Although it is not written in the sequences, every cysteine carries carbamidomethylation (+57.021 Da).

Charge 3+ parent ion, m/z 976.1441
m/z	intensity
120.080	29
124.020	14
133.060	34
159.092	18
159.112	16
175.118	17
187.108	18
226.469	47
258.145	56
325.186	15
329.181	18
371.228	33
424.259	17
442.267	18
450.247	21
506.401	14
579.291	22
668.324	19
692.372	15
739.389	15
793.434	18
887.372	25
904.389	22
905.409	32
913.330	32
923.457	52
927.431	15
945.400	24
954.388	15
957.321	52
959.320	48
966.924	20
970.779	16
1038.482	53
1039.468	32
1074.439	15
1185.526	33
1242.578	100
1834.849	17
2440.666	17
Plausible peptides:
* SVAIAPAELEGAFEEGIGFDGSSIEGFAR - 0.90
Molecular formula: C130H196N32O45
Theoretical neutral mass: 2925.4032 Da
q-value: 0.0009
Stretches of unproven order: S1-V2, P6-E8, L9-I17, G18-F19, G21-S23, G26-A28
Identified fragments:
F immonium: 120.080
a2+: 159.112
y1+: 175.118
b2+: 187.108
b3+: 258.145
b4+: 371.228
b5-H2O+: 424.259
b5+: 442.267
y4+: 450.247
y5+: 579.291
y6+: 692.372
b8+: 739.389
y9+: 923.457
y10+: 1038.482
y23-H2O++: 1185.526
y12+: 1242.578

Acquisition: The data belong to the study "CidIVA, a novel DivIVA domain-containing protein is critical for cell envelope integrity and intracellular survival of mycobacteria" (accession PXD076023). Conditions of this sample: organism: Mycobacterium smegmatis; material: cell lysate immunoprecipitate; treatment: anti-FLAG pull-down; time: 12 h growth. The digest was prepared with trypsin. Mass spectrometer: orbitrap. Fragmentation method: HCD.